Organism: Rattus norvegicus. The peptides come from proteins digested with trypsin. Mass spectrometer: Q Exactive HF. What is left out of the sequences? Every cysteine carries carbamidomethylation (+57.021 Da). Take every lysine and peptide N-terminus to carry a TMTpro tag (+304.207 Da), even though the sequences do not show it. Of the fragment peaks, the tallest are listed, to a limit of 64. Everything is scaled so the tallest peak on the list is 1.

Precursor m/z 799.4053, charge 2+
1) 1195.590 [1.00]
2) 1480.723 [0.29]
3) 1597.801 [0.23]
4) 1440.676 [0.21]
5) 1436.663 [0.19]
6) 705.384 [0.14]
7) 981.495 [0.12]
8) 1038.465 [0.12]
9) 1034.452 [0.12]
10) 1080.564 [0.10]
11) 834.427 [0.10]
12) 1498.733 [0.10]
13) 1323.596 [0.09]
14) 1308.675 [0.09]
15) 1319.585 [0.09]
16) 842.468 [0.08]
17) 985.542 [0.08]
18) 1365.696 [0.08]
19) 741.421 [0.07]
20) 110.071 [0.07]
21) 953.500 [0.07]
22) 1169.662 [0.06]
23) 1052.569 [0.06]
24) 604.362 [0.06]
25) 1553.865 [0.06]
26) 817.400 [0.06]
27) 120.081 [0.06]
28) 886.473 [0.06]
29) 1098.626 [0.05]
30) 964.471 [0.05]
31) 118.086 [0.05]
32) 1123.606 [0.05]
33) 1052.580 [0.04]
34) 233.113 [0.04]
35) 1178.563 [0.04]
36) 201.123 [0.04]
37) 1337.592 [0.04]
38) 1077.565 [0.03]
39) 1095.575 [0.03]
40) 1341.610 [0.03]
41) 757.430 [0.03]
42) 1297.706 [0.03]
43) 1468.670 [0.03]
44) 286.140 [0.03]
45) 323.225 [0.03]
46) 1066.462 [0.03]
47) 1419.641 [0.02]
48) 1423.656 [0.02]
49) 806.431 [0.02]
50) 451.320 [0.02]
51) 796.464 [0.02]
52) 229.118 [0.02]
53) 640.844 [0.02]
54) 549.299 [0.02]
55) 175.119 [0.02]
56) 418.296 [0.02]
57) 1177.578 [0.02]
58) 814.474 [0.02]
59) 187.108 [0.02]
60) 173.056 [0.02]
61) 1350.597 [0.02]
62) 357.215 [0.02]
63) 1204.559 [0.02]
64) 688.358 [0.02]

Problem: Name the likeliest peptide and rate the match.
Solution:
1. REDEFVDLGDV 99%

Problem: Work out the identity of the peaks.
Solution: 118.086: y1 | 233.113: y2 | 705.384: b3 | 834.427: b4 | 981.495: b5 | 1080.564: b6 | 1195.590: b7 | 1308.675: b8 | 1365.696: b9 | 1480.723: b10 | 688.358: b3-NH3 | 817.400: b4-NH3 | 964.471: b5-NH3 | 1177.578: b7-H2O | 1178.563: b7-NH3 | 806.431: a4 | 953.500: a5 | 1052.569: a6 | 1597.801: p | 173.056: int GD | 201.123: int DL-CO | 229.118: int DL | 286.140: int DLG | 120.081: F immonium